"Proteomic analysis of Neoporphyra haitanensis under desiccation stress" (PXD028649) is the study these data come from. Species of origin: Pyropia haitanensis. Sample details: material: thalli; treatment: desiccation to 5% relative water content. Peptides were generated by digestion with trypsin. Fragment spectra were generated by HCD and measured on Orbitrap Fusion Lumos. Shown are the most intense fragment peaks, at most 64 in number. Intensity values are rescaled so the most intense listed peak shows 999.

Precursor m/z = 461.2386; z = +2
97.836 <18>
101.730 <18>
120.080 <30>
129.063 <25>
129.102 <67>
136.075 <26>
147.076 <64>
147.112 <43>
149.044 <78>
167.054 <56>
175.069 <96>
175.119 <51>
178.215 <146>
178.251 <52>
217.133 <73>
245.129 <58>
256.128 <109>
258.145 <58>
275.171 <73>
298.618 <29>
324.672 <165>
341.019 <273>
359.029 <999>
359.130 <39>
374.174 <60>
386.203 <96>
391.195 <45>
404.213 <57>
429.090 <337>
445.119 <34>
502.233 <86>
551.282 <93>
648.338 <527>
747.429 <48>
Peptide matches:
* SSVPFEQK, 99%
Mods: none | Formula: C41H64N10O14 | Calculated monoisotopic mass: 920.4603 Da | Precursor error: +2.5 ppm | Share of listed intensity explained: 37% | Backbone bonds with an ion: 6 of 7 | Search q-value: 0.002 | Protein match: Uncharacterized protein (I4F81_012801, A0ACC3CK76) | Neutral mass: 920.463 Da | Termini: one end was not made by the enzyme | Residues the ladder does not order: none
Identified fragments:
y5 648.338
y5 2+ 324.672
b3-H2O 256.128
y3-H2O 386.203
b2 175.069
y4 551.282
y2 275.171
y1-H2O 129.102
a2 147.076
y2-NH3 258.145
y3 404.213
y1 147.112
imm. F 120.080